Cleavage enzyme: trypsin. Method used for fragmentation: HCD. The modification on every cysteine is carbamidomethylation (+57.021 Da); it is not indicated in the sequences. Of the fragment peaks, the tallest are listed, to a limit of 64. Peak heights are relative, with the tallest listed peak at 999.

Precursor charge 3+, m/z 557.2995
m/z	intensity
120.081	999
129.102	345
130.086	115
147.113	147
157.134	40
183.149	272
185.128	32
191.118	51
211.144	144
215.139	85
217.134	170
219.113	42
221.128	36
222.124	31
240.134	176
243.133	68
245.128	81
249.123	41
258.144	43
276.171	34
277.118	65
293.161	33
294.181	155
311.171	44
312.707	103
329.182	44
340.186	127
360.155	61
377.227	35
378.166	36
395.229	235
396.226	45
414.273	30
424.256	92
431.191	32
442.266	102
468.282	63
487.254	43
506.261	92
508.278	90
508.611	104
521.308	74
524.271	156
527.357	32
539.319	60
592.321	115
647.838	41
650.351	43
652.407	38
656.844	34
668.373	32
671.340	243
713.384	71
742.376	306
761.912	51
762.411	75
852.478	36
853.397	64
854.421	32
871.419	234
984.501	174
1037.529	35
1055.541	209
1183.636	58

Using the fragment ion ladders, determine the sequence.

The neutral mass calculated from the precursor m/z 557.2995 and charge 3+ is 1668.877 Da.

y ladder, starting at 19.018 for water plus a proton, read from the C-terminus:
y1 147.113: +128.095 = K
y2 294.181: +147.068 = F
y3 395.229: +101.048 = T
y4 524.271: +129.042 = E
y5 671.340: +147.069 = F
y6 742.376: +71.036 = A
y7 871.419: +129.043 = E
y8 984.501: +113.082 = L/I
y9 1055.541: +71.040 = A
y10 1183.636: +128.095 = K
From the last y ion to the whole peptide (MH+): 486.25 = a gap of unknown composition

b series, reading in from the N-terminus, initial value a proton (1.007):
b2 245.128: +244.121 = a gap that may be F + P, or L/I + M (this step gives no order)
b4 487.254: +242.126 = a gap that may be E + L/I, or K + N (this step gives no order)

Reading, N- to C-terminus: {244.121}{242.126}KALEAFETFK (unresolved stretches are given as masses). I and L are not distinguished.

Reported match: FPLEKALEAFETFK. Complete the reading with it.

244.121 Da is FP, whose residues add up to 244.121.
242.126 Da is LE, whose residues add up to 242.127.
The peptide's calculated mass is 1668.876 Da.

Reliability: 0.99
Explained peaks:
| m/z | ion |
|---|---|
| 120.081 | imm. F |
| 129.102 | y1-H2O |
| 742.376 | y6 |
| 183.149 | internal-PL-CO |
| 671.340 | y5 |
| 395.229 | y3 |
| 871.419 | y7 |
| 1055.541 | y9 |
| 240.134 | internal-EK-H2O |
| 984.501 | y8 |
| 217.134 | a2 |
| 524.271 | y4 |
| 294.181 | y2 |
| 147.113 | y1 |
| 211.144 | internal-PL |
| 340.186 | internal-PLE |
| 592.321 | y10 2+ |
| 130.086 | y1-NH3 |
| 508.611 | y13 3+ 13C |
| 442.266 | internal-LEKA |
| 506.261 | y4-H2O |
| 508.278 | y13 3+ |
| 215.139 | internal-LE-CO |
| 245.128 | b2 |
| 762.411 | y13 2+ 13C |
| 713.384 | y12 2+ |
| 243.133 | internal-LE |
| 277.118 | internal-FE |
| 468.282 | internal-PLEK |
| 360.155 | internal-FET-H2O |
| 539.319 | internal-PLEKA |
| 1183.636 | y10 |
| 761.912 | y13 2+ |
| 191.118 | internal-AF-CO |
| 311.171 | internal-EKA-H2O |
| 329.182 | internal-EKA |
| 487.254 | b4 |
| 258.144 | internal-EK |
| 219.113 | internal-AF |
| 249.123 | internal-TF |
| 647.838 | y11-H2O 2+ |
| 157.134 | internal-AL-CO |
| 652.407 | internal-PLEKAL |
| 378.166 | internal-FET |
| 221.128 | internal-TF-CO |
| 1037.529 | y9-H2O |
| 276.171 | y2-H2O |
| 656.844 | y11 2+ |
| 668.373 | b6-H2O |
| 185.128 | internal-AL |